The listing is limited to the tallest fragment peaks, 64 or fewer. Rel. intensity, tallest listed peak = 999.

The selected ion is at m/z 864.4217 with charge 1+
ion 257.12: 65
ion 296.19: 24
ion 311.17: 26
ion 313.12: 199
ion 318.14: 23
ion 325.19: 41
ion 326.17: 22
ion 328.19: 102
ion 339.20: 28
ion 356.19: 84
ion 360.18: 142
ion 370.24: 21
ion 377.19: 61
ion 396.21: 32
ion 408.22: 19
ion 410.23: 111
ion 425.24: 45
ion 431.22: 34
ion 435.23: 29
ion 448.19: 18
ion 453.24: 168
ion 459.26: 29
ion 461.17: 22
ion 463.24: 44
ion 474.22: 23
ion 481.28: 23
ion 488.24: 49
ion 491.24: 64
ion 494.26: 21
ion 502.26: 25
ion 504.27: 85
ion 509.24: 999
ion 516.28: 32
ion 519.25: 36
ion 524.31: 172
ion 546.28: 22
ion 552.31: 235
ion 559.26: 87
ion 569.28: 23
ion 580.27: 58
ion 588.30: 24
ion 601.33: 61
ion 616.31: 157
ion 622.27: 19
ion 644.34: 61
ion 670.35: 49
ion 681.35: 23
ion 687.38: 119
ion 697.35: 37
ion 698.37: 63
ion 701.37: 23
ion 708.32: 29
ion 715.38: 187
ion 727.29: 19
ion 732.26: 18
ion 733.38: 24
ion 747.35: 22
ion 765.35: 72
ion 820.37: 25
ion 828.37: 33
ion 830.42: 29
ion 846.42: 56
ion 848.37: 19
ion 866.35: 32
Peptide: VGAGAPVYM
Est. probability: 0.99
Mods: none
Intensity explained: 63%
Peak annotations: 509.24 [y4] | 552.31 [b7] | 313.12 [y2] | 715.38 [b8] | 524.31 [a7] | 453.24 [b6] | 360.18 [int(PVY)] | 687.38 [a8] | 328.19 [a5] | 356.19 [b5] | 765.35 [y8] | 257.12 [int(GAGA)] | 580.27 [y5] | 846.42 [precursor-H2O] | 425.24 [a6] | 325.19 [int(GAPV)] | 697.35 [b8-H2O] | 431.22 [int(APVY)] | 435.23 [b6-H2O] | 708.32 [y7]

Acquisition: Species of origin: Homo sapiens. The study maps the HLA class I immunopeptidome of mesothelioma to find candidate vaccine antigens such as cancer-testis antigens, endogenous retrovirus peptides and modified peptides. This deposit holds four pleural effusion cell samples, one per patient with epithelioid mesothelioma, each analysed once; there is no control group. Sample details: material: pleural effusion cells; clinical group: epithelioid malignant pleural mesothelioma; extract: HLA class I peptides (W6/32 immunoprecipitation). Protease digestion: not performed. Recorded on Bruker Daltonics timsTOF series.